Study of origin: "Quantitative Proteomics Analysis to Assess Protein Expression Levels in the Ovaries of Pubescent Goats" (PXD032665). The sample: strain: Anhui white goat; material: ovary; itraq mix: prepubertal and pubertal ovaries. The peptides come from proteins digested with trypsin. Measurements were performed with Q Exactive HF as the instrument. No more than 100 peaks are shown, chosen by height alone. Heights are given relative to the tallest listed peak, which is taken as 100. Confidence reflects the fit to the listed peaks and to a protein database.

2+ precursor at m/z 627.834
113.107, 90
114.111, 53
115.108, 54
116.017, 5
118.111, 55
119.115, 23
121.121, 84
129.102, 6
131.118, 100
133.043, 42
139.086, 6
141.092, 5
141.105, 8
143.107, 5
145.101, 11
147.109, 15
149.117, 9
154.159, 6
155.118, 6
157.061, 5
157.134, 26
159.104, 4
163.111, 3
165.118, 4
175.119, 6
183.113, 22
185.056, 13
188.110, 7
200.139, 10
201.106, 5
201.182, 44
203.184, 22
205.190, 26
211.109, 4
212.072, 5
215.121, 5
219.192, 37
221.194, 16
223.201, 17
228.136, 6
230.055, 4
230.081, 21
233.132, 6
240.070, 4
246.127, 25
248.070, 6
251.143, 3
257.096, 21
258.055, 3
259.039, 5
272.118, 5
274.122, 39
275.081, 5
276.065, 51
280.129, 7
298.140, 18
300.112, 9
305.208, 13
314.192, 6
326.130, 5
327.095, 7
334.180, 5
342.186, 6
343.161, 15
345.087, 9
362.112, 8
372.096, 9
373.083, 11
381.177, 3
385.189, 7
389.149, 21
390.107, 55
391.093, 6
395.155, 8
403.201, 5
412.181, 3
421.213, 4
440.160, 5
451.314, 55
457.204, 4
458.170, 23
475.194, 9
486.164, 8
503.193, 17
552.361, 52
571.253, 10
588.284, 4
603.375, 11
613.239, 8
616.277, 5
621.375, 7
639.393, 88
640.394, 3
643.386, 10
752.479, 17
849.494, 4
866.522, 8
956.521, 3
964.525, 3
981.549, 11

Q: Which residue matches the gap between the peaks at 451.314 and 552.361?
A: Delta = 101.047; match: threonine (T) (residue mass 101.048).

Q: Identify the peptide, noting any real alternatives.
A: LC[Carbamidomethyl]DNLSTK[iTRAQ8plex] - 0.99

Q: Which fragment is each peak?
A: 451.314 = y1; 552.361 = y2; 639.393 = y3; 752.479 = y4; 866.522 = y5; 981.549 = y6; 274.122 = b2; 389.149 = b3; 503.193 = b4; 616.277 = b5; 621.375 = y3-H2O; 849.494 = y5-NH3; 964.525 = y6-NH3; 486.164 = b4-NH3; 246.127 = a2; 475.194 = a4; 343.161 = DNL internal; 390.107 = C[Carbamidomethyl]DN internal; 133.043 = immonium C(cam); 113.107 = tag reporter; 114.111 = tag reporter; 115.108 = tag reporter; 118.111 = tag reporter; 119.115 = tag reporter; 121.121 = tag reporter; 640.394 = y3 13C

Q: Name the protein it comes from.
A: Vitamin D-binding protein (GC, Q3MHN5, Bos taurus), residues 284 to 291 (other genes whose proteins hold it: 1).

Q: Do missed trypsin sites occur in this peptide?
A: No.

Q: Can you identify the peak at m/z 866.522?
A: The annotation at m/z 866.522 is y5, which stands for the last 5 residues (NLSTK), charge 1+.

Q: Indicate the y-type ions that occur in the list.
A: y1, y2, y3, y4, y5 and y6.